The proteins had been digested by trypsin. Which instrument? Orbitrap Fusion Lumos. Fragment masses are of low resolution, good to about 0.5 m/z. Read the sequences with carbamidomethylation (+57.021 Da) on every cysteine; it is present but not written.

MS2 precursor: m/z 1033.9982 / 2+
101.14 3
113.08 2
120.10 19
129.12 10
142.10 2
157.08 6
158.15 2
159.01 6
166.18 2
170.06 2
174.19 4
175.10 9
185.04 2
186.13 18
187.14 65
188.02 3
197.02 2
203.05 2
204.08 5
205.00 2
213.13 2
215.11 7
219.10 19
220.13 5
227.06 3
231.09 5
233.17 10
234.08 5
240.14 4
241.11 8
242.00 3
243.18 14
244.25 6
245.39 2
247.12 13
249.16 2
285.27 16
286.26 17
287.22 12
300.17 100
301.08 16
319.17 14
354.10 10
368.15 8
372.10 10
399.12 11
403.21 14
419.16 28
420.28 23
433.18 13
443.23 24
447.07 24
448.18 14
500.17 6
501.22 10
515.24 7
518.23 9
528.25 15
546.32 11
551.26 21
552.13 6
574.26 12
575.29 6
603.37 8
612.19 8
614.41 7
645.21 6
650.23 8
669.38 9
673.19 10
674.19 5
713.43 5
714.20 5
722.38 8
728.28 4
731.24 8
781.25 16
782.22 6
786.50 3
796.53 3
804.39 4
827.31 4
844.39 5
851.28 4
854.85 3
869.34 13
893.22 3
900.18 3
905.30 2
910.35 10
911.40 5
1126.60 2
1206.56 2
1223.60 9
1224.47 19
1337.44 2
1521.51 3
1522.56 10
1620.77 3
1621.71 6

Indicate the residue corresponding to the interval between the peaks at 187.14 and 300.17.
The peaks are 113.03 apart, matching leucine or isoleucine (L/I) with residue mass 113.08.

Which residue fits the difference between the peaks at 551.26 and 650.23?
Observed 98.97, residue mass 99.07, matched to valine (V).

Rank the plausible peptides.
GELFVGQLPSEEMVMTGSR, probability 99%

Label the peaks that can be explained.
300.17 [b3+] | 187.14 [b2+] | 419.16 [a4+] | 447.07 [b4+] | 551.26 [y5+] | 120.10 [imm. F] | 781.25 [y7+] | 528.25 [b5-H2O+] | 319.17 [y3+] | 403.21 [y4-NH3+] | 546.32 [b5+] | 910.35 [y8+] | 518.23 [a5+] | 175.10 [y1+] | 1223.60 [y11+] | 612.19 [y11++] | 731.24 [b7+] | 603.37 [b6+] | 650.23 [y6+] | 552.13 [y5+ iso1] | 159.01 [a2+] | 782.22 [y7+ iso1] | 157.08 [y1-H2O+] | 713.43 [b7-H2O+] | 911.40 [y8+ iso1] | 844.39 [b8+] | 827.31 [b8-NH3+] | 1620.77 [y15+] | 1206.56 [y11-NH3+]

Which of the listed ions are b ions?
b2, b3, b4, b5, b6, b7 and b8.